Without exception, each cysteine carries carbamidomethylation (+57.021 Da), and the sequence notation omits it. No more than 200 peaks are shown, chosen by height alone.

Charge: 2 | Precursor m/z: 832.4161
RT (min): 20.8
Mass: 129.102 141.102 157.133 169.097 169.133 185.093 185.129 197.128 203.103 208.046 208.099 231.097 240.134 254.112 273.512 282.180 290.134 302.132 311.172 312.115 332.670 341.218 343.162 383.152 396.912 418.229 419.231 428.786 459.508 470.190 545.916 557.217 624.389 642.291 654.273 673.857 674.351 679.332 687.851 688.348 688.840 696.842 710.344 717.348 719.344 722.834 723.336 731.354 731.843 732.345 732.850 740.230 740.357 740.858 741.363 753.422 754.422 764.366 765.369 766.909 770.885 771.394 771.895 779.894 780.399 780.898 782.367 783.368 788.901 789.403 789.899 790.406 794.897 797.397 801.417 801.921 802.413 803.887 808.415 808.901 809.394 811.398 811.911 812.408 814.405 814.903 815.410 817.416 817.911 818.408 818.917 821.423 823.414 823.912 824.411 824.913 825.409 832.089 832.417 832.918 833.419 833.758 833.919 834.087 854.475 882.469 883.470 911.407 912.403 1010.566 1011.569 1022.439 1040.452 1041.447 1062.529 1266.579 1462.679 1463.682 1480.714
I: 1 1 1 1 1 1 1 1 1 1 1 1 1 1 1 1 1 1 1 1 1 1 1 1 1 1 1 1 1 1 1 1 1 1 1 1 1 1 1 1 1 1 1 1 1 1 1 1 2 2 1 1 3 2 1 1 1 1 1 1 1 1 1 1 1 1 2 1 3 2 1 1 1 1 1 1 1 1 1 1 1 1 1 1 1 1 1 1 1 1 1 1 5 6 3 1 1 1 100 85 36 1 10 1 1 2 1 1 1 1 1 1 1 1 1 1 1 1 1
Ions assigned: -
Top hit: no peptide assigned
Observed mass: 1662.818 Da

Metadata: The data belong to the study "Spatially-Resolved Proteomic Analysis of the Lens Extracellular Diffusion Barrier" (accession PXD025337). The sample is from Bos taurus. Conditions of this sample: material: lens cortex (laser capture microdissected). The enzyme used for digestion was trypsin. Instrument and fragmentation method: Q Exactive Plus, HCD.